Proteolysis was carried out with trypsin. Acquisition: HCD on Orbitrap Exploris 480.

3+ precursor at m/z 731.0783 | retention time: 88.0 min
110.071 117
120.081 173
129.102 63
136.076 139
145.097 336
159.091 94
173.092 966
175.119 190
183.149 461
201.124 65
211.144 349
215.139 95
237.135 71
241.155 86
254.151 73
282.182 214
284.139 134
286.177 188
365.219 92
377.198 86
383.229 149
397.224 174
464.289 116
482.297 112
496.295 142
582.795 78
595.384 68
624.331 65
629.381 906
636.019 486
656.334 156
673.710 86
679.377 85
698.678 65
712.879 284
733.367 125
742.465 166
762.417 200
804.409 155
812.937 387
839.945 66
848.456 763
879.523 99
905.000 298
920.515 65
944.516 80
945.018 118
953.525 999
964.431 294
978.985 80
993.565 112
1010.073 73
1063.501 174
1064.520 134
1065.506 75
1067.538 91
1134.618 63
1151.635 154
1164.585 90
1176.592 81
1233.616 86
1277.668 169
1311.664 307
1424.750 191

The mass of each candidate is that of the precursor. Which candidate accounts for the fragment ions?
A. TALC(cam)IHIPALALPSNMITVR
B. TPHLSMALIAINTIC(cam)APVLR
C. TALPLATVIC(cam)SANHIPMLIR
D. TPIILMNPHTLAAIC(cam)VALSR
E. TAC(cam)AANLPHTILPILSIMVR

The peptide is TALPLATVIC(cam)SANHIPMLIR (C). Matched b and y fragment ions: 5 for A, 1 for B, 19 for C, 1 for D and 3 for E.

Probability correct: 99%
Peak annotations: y1 (175.119); y5 (629.381); y6 (742.465); y7 (879.523); y8 (993.565); y10 (1151.635); y11 (1311.664); y11 2+ (656.334); y12 (1424.750); y12 2+ (712.879); y13 2+ (762.417); y14 2+ (812.937); y15 2+ (848.456); y16 2+ (905.000); y17 2+ (953.525); y17 3+ (636.019); y18 2+ (1010.073); y18 3+ (673.710); b2 (173.092); b3 (286.177); b4 (383.229); y10-NH3 (1134.618); y15-NH3 2+ (839.945); y17-H2O 2+ (944.516); y17-NH3 2+ (945.018); b4-H2O (365.219); a2 (145.097); internal LP-CO (183.149); internal TV (201.124); internal LP (211.144); internal ALP (282.182); internal PLATV (482.297); internal PLATVI (595.384); immonium H (110.071)